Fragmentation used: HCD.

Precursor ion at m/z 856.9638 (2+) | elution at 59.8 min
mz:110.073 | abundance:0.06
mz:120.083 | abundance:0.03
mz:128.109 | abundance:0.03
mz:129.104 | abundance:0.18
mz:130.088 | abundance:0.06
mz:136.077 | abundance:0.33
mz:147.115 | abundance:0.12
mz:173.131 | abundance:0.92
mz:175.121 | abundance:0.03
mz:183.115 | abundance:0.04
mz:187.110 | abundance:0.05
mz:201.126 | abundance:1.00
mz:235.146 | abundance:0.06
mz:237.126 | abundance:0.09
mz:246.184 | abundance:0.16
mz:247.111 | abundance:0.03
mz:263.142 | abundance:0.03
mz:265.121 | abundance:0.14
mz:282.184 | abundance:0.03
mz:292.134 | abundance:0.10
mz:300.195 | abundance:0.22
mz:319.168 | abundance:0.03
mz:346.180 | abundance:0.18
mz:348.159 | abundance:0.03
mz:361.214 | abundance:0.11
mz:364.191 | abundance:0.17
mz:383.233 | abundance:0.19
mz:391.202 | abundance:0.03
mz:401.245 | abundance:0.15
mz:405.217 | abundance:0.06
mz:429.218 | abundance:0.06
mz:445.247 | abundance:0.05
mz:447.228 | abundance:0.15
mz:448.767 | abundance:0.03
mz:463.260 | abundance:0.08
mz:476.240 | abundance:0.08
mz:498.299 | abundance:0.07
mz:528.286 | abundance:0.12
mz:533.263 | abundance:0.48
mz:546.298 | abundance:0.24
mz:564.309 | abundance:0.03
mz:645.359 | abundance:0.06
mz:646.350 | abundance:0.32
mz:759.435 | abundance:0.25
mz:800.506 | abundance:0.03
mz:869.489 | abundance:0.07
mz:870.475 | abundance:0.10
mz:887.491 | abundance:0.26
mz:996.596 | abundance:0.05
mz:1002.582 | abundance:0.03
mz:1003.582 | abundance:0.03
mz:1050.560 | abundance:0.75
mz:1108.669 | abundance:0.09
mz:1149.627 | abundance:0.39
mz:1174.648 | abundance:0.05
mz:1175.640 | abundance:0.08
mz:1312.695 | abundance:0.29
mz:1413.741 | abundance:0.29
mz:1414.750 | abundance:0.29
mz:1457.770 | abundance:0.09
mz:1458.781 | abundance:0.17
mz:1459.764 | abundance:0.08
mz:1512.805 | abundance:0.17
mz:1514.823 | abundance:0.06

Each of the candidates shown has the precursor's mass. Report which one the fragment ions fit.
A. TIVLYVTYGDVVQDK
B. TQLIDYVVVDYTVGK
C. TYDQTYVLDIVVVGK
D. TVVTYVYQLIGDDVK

D, sequence TVVTYVYQLIGDDVK.

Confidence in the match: very strong
Marked peaks: y1-H2O 129.104, y1-NH3 130.088, Y immonium 136.077, y1 147.115, a2 173.131, b2-H2O 183.115, b2 201.126, int. YV-CO 235.146, int. TY-CO 237.126, y2 246.184, int. TY-H2O 247.111, int. YV 263.142, int. TY 265.121, b3-H2O 282.184, int. YQ 292.134, b3 300.195, int. VTY-H2O 346.180, y3 361.214, int. VTY 364.191, b4-H2O 383.233, int. VYQ 391.202, b4 401.245, int. YQL 405.217, int. VVTY 463.260, y4 476.240, y5 533.263, b5-H2O 546.298, b5 564.309, y6 646.350, y7 759.435, y8-H2O 869.489, y8-NH3 870.475, y8 887.491, y9 1050.560, y10 1149.627, y11 1312.695, y12 1413.741, y12 13C 1414.750, y13 1512.805